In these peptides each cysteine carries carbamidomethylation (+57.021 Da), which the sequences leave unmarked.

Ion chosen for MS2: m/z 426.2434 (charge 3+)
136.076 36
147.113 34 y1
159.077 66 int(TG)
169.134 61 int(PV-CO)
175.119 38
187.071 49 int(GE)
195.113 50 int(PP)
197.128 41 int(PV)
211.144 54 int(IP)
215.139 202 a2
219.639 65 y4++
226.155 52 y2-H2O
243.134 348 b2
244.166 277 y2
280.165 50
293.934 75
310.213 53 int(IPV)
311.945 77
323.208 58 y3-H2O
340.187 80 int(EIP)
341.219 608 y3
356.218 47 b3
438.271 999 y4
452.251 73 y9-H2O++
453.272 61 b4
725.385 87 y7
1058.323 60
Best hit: LEIPVTGEPPPK [0.99]
Chemical formula: C59H97N13O18 | Calculated monoisotopic mass: 1275.7075 Da | Precursor error: +0.7 ppm | Protein match: Myosin-binding protein C, slow-type (Mybpc1, A0A571BEN1) | Location: 532-543 | Neutral mass: 1275.708 Da

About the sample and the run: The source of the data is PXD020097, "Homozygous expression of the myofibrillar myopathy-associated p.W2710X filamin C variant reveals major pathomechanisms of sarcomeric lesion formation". Source species: Mus musculus. The proteins were cleaved with trypsin. Acquisition instrument: Q Exactive.